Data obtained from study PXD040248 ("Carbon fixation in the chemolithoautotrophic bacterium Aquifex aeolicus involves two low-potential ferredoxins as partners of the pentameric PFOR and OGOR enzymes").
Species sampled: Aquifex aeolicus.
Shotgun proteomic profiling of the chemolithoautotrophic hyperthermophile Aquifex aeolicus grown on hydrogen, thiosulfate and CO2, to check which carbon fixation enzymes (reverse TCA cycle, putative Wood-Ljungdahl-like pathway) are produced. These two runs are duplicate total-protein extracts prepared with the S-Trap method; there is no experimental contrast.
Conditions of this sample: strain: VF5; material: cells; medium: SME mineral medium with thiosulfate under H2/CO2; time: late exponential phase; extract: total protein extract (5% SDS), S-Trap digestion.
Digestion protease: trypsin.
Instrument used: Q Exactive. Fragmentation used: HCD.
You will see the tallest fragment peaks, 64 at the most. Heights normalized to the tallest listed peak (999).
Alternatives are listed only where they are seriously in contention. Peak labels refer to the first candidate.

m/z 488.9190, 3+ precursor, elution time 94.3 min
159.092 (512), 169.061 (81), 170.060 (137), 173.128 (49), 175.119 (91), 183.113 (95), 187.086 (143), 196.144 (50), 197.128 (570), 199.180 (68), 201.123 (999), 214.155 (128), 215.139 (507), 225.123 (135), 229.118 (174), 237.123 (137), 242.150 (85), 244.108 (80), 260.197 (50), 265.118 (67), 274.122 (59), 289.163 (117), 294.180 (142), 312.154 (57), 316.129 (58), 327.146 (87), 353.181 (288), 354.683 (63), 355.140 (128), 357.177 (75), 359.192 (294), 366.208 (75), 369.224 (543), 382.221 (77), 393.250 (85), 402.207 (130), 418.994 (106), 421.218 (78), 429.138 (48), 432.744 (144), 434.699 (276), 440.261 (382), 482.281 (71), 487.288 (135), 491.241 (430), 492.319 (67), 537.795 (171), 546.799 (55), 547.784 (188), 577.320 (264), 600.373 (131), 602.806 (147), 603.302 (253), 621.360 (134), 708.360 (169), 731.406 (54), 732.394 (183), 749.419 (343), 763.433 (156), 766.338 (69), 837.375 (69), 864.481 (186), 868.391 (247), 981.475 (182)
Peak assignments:
- 175.12: y1
- 369.22: y3
- 440.26: y4
- 577.32: y5
- 289.16: y5²⁺
- 708.36: y6
- 354.68: y6²⁺
- 868.39: y7
- 434.70: y7²⁺
- 981.48: y8
- 491.24: y8²⁺
- 547.78: y9²⁺
- 603.30: y10-NH3²⁺
- 225.12: b2-H2O
- 353.18: b3-H2O
- 215.14: a2
- 429.14: internal C[Carbamidomethyl]MH
Ranked matches:
* EIQILC[Carbamidomethyl]MHAPPR [secure]
Mods: carbamidomethylation on C6
Formula: C63H105N19O17S2
Error: -1.7 ppm
Share of listed intensity explained: 37%
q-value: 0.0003
Source protein: Uncharacterized protein aq_1791 (aq_1791, O67660)
Protein's organism: Aquifex aeolicus
Precursor neutral mass: 1463.735 Da